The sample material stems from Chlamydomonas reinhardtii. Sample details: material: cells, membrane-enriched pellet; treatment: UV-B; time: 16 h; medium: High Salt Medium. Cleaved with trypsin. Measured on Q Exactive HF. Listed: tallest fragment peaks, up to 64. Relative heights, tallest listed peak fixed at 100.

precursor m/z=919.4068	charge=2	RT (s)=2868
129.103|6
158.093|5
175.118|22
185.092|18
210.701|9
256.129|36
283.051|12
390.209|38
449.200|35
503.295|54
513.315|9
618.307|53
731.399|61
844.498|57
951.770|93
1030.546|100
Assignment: ADC[Carbamidomethyl]DAM[Oxidation]QDALLDITGGR
Est. probability: 0.90
Modifications: carbamidomethylation on C3 and oxidation on M6
Explained intensity: 55%
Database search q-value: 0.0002
Species: Chlamydomonas reinhardtii
Neutral mass: 1836.799 Da
Assignments:
175.118: y1
390.209: y4
503.295: y5
731.399: y7
844.498: y8
1030.546: y10
158.093: y1-NH3